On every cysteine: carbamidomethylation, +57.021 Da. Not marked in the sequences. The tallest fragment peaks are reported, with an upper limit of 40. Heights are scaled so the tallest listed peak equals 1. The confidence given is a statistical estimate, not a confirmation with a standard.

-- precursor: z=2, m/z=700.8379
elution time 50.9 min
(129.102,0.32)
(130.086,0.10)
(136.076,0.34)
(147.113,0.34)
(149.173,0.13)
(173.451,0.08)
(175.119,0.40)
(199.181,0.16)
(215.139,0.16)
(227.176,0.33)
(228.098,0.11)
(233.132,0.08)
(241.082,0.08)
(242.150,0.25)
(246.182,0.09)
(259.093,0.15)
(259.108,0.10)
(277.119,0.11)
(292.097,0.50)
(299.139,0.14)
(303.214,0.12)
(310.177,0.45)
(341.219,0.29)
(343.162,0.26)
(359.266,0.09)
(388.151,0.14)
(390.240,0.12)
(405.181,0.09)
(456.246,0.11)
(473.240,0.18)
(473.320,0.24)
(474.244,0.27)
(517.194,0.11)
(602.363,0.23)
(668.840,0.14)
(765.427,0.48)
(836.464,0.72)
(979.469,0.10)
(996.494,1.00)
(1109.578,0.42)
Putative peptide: SGM[+15.9949]LCAYEAVKR
Chance of being right: 99%
Alternatives: none found
Elemental formula: C58H97N17O19S2
Matched intensity: 51%
Backbone bonds with an ion: 8 of 11
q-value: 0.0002
Precursor neutral mass: 1399.661 Da
Stretches of unproven order: S1-M3, A9-V10
Assigned peaks: 136.076 imm. Y | 175.119 y1 | 228.098 b3-CH4SO | 292.097 b3 | 303.214 y2 | 405.181 b4 | 473.320 y4 | 602.363 y5 | 668.840 parent-CH4SO^2 | 765.427 y6 | 836.464 y7 | 979.469 y8-NH3 | 996.494 y8 | 1109.578 y9

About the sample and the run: Source species: Fusobacterium nucleatum subsp. nucleatum ATCC 23726. Sample details: strain: ATCC 23726; material: cells; genome: NZ_CP028109.1. The digestion used trypsin. Instrument and fragmentation method: Orbitrap Fusion, HCD.